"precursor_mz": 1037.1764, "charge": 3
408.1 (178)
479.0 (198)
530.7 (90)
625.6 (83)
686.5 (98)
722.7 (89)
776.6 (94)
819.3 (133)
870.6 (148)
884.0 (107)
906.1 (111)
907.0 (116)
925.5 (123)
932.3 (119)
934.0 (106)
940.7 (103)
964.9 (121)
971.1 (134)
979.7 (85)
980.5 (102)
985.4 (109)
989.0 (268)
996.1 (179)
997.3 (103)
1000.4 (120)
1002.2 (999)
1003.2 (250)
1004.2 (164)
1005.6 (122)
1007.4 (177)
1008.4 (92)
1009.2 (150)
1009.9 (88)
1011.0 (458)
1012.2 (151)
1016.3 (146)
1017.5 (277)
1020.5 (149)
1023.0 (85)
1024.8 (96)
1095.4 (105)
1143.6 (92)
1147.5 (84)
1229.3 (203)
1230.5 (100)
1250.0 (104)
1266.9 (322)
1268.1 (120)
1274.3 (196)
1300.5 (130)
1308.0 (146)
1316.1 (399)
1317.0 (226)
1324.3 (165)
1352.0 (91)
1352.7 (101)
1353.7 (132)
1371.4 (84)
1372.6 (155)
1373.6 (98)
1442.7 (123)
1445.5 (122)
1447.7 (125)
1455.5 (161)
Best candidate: [Carbamidomethyl]-TEDSGLQTQVIAAATQC[Carbamidomethyl]ALSTSQLVAC[Carbamidomethyl]TK 30%
Measured neutral mass: 3108.507 Da
Matched peaks: 1316.1 b25++, 1266.9 b24++, 1017.5 b9, 1229.3 b11, 479.0 y4, 408.1 y3, 1007.4 y9, 819.3 y7, 1300.5 b12, 1442.7 b14, 1230.5 b11 M+1, 1371.4 b13

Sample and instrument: Protein cleavage by trypsin. Fragmented by CID. Fragment tolerance: 0.5 m/z.